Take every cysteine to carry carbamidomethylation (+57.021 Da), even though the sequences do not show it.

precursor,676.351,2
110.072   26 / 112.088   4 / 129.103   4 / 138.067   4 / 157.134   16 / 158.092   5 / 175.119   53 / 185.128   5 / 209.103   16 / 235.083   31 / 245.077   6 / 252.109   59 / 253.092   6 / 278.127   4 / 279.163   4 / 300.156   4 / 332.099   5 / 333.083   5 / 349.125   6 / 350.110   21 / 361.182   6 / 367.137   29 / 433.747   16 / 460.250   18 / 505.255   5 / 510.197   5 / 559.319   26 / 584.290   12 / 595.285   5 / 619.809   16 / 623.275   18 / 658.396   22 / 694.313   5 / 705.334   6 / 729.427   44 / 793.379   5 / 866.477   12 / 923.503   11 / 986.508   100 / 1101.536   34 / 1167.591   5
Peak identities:
175.119  y1
361.182  y3
460.250  y4
559.319  y5
658.396  y6
729.427  y7
866.477  y8
433.747  y8^2
923.503  y9
1167.591  y11
584.290  y11^2
619.809  y12^2
185.128  b2
300.156  b3
623.275  b6
694.313  b7
793.379  b8
158.092  y1-17
157.134  a2
595.285  a6
209.103  HA internal
245.077  DE internal
110.072  imm(H)
112.088  imm(R-17)
Match: LADEGHAVVVADR - 0.99
Bond coverage: 11 of 12 | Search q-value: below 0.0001 | Order taken from the database: A11-D12
Probable second peptide in the scan: NHDPALAEQAMR, charge 2, m/z 676.82; its peaks: b2 252.109, b3 367.137, y4 505.255, y6 705.334, y9 986.508, y10 1101.536

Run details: The sample was prepared from Paracoccus denitrificans PD1222. The sample: strain: PD1222; material: cells; time: mid-exponential phase; extract: SDS lysate, tryptic peptides (SP3). Digestion enzyme: trypsin. MS instrument: Q Exactive.